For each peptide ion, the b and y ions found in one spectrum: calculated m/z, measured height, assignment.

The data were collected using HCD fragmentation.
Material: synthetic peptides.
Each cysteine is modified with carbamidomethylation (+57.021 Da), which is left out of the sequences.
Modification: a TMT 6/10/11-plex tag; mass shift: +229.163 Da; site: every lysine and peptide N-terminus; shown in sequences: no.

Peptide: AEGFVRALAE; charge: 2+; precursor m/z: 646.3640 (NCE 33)
148.06 : 120 y1
219.10 : 320 y2
301.21 : 350 b1
430.25 : 430 b2
445.26 : 569 b6^2
480.78 : 170 b7^2
487.27 : 70 b3
537.32 : 340 b8^2
572.84 : 999 b9^2
634.34 : 470 b4
658.39 : 70 y6
733.41 : 190 b5
805.46 : 50 y7
862.48 : 430 y8
991.52 : 320 y9

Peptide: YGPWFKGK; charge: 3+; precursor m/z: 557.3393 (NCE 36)
376.28 : 450 y1
393.23 : 500 b1
395.78 : 150 y3^2
433.30 : 410 y2
450.26 : 340 b2
469.32 : 190 y4^2
547.31 : 20 b3
562.36 : 90 y5^2
610.88 : 420 y6^2
619.36 : 140 b6^2
639.39 : 999 y7^2
647.87 : 40 b7^2
733.39 : 110 b4
790.56 : 90 y3
880.46 : 70 b5
937.62 : 70 y4

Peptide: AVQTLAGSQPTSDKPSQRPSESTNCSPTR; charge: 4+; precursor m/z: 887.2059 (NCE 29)
175.12 : 70 y1
301.21 : 80 b1
400.28 : 90 b2
528.33 : 110 b3
629.38 : 310 b4
687.68 : 999 y16^3
742.47 : 200 b5
771.10 : 130 b18^3
813.50 : 180 b6
821.07 : 370 y20^3
852.39 : 100 y15^2
863.76 : 60 y21^3
870.52 : 110 b7
875.47 : 50 b21^3
892.77 : 60 y22^3
911.77 : 130 y23^3
922.02 : 60 b14^2
935.45 : 100 y24^3
957.56 : 110 b8
1006.83 : 40 y26^3
1031.02 : 220 y16^2
1049.52 : 40 y27^3
1082.54 : 30 y28^3
1085.62 : 160 b9
1088.53 : 30 y17^2
1124.57 : 80 b28^3
1182.57 : 70 y19^2
1231.10 : 899 y20^2
1235.53 : 80 y11
1295.13 : 50 y21^2
1338.65 : 50 y22^2
1367.16 : 80 y23^2
1402.68 : 40 y24^2
1485.77 : 210 b13
1509.74 : 70 y26^2

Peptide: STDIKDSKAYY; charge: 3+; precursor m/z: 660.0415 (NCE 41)
182.08 : 20 y1
317.20 : 190 b1
345.14 : 20 y2
418.25 : 80 b2
502.31 : 60 b5^2
533.28 : 999 b3
559.83 : 410 b6^2
603.34 : 70 b7^2
646.36 : 140 b4
666.88 : 50 y7^2
723.42 : 170 y8^2
773.44 : 70 y4
780.94 : 20 y9^2
831.46 : 60 y10^2
860.47 : 280 y5
975.50 : 100 y6
1003.62 : 10 b5
1118.65 : 40 b6
1205.68 : 10 b7
1332.76 : 20 y7

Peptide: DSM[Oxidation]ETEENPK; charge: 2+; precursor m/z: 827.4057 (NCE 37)
345.20 : 400 b1
376.28 : 140 y1
432.23 : 130 b2
473.33 : 999 y2
587.37 : 210 y3
708.31 : 50 b4
716.41 : 160 y4
809.35 : 80 b5
845.46 : 130 y5
938.40 : 60 b6
946.50 : 130 y6
1067.44 : 50 b7
1075.55 : 50 y7
1181.48 : 120 b8
1309.61 : 40 y9

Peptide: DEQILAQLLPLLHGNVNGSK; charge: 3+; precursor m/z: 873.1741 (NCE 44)
345.20 : 160 b1
376.28 : 150 y1
463.31 : 80 y2
474.24 : 190 b2
520.33 : 150 y3
521.29 : 30 y8^2
602.30 : 879 b3
634.37 : 190 y4
715.38 : 999 b4
733.44 : 80 y5
828.47 : 569 b5
847.48 : 60 y6
899.50 : 450 b6
904.50 : 240 y7
1027.56 : 430 b7
1041.56 : 80 y8
1140.65 : 110 b8
1154.65 : 20 y9
1253.73 : 40 b9
1364.78 : 20 y11

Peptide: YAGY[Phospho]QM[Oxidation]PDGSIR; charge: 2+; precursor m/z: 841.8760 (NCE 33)
175.12 : 200 y1
288.20 : 50 y2
375.24 : 30 y3
393.23 : 280 b1
432.26 : 999 y4
464.27 : 190 b2
521.29 : 60 b3
547.28 : 10 y5
644.34 : 160 y6
764.32 : 80 b4
791.37 : 10 y7
892.38 : 120 b5
1039.42 : 90 b6
1219.48 : 30 y10
1251.50 : 110 b8
1290.52 : 40 y11
1508.63 : 20 b11

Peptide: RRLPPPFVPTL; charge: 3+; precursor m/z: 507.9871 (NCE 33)
132.10 : 80 y1
233.15 : 70 y2
330.20 : 220 y3
425.28 : 10 b5^2
473.81 : 30 b6^2
547.35 : 529 b7^2
596.88 : 999 b8^2
645.41 : 20 b9^2
695.93 : 120 b10^2

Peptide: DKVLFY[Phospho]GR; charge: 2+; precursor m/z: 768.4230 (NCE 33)
175.12 : 150 y1
232.14 : 70 y2
345.20 : 240 b1
457.81 : 90 b4^2
475.17 : 100 y3
531.34 : 70 b5^2
596.33 : 999 y7^2
622.24 : 110 y4
652.86 : 90 b6^2
681.37 : 120 b7^2
702.46 : 120 b2
735.32 : 230 y5
801.52 : 180 b3
834.39 : 90 y6
914.61 : 130 b4
1061.68 : 70 b5
1191.65 : 150 y7
1361.73 : 110 b7

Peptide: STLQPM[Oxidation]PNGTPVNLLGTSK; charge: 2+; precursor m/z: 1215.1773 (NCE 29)
317.20 : 45 b1
376.28 : 91 y1
418.25 : 91 b2
463.31 : 91 y2
531.33 : 227 b3
564.36 : 45 y3
621.38 : 250 y4
658.39 : 45 y11^2
659.39 : 999 b4
734.46 : 114 y5
756.45 : 45 b5
763.94 : 68 y13^2
847.55 : 68 y6
885.98 : 114 y15^2
903.48 : 159 b6
961.59 : 114 y7
1114.58 : 45 b8
1157.71 : 454 y9
1171.60 : 23 b9
1258.76 : 45 y10
1272.65 : 114 b10
1315.78 : 91 y11
1468.77 : 23 b12
1526.87 : 318 y13
1770.96 : 227 y15
1808.98 : 23 b15

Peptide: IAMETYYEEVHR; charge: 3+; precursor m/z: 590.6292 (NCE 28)
175.12 : 230 y1
312.18 : 190 y2
411.25 : 160 y3
414.29 : 170 b2
416.70 : 400 y6^2
498.23 : 170 y7^2
540.29 : 440 y4
545.33 : 310 b3
548.76 : 100 y8^2
669.33 : 959 y5
674.37 : 699 b4
775.42 : 869 b5
798.38 : 70 b11^2
832.39 : 999 y6
938.49 : 529 b6
995.46 : 250 y7
1096.51 : 70 y8
1101.55 : 70 b7